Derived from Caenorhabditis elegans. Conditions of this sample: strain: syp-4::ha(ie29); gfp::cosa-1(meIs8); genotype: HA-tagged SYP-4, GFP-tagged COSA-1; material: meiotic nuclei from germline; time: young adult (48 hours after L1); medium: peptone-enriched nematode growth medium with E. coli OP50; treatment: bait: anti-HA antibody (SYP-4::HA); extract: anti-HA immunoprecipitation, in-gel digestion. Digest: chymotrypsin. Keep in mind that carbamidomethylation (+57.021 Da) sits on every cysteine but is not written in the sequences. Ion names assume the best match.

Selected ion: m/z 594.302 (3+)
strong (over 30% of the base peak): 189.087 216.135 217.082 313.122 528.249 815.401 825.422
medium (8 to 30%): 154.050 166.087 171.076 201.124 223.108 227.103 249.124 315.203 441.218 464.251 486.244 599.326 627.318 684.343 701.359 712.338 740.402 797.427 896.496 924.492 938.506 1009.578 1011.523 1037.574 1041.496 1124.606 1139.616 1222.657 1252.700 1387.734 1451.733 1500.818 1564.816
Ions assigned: y1 at 166.087; a2 at 189.087; internal IS at 201.124; internal SK at 216.135; b2 at 217.082; internal PE at 227.103; y2-CH4SO at 249.124; y2 at 313.122; internal VSK at 315.203; y3 at 441.218; y4-CH4SO at 464.251; internal SQRN at 486.244; y4 at 528.249; y5 at 627.318; b6 at 701.359; y6 at 740.402; b7 at 815.401; b9 at 1041.496; y12-CH4SO at 1387.734; y12 at 1451.733; y13-CH4SO at 1500.818; y13 at 1564.816
Putative IDs:
1. SEISQRNPELVSKM(ox)F	99%
PTMs: oxidation on M14 | Chemical formula: C76H125N21O26S | Explained intensity: 65% | Source protein: Nucleolar protein dao-5 (dao-5, Q9XVS4) | Protein positions: 13-27 | Neutral mass: 1779.884 Da | Stretches of unproven order: S1-E2, S4-R6, P8-E9